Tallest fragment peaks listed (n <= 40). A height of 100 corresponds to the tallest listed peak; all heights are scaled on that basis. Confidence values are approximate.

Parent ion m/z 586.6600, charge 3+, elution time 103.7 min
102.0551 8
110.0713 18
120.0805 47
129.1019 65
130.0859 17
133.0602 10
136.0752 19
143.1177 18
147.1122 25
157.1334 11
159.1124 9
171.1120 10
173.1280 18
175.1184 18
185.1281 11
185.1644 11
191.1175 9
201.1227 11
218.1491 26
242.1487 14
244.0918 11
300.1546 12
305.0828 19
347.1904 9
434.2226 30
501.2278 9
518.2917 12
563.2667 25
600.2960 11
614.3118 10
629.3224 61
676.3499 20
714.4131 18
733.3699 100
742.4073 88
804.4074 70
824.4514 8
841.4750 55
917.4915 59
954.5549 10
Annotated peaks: y1 +K (147.1122) | y2 +A (218.1491) | y3 +E (347.1904) | y4 +S (434.2226) | y5 +E (563.2667) | y6 +L (676.3499) | y7 +G (733.3699) | y8 +A (804.4074) | y9 +L (917.4915) | b6 (629.3224) | b7 +L (742.4073) | b8 +V (841.4750) | b9 +L (954.5549) | y1-H2O (129.1019) | y1-NH3 (130.0859) | y2-NH3 (201.1227) | b8-NH3 (824.4514) | a7 (714.4131) | LG-CO internal (143.1177) | LA-CO internal (157.1334) | LG internal (171.1120) | LA internal (185.1281) | QL internal (242.1487) | DQ internal (244.0918) | GLE internal (300.1546) | imm. E (102.0551)
Peptide call: KLGSDQLVLAGLESEAK
Match probability: 99%
Mods: none; Formula: C76H132N20O27; Monoisotopic mass: 1756.9571 Da; Explained intensity: 78%; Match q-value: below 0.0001; Stretches of unproven order: K1-Q6

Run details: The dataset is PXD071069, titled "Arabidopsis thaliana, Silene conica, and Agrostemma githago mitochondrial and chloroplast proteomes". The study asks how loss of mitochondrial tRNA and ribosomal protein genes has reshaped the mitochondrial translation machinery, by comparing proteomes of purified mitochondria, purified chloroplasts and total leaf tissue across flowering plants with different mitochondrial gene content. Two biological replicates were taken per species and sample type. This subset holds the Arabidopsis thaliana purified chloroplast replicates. Percoll-gradient chloroplasts from rosette leaves; lysis with PreOmics iST buffer, S-trap trypsin digestion; nanoLC (EASY-nLC 1200, Aurora 25 cm C18, 160 min gradient) on Q Exactive HF, positive ESI, data-dependent top-12 MS/MS; label-free quantification. Conditions of this sample: organism: Arabidopsis thaliana; strain: Col-0; material: purified chloroplasts from rosette leaves; time: about 9 weeks after sowing; medium: potting mix, short day (10 h light); extract: PreOmics iST lysis, S-trap tryptic digest. Protein cleavage by trypsin. Data were collected with HCD fragmentation on Q Exactive HF.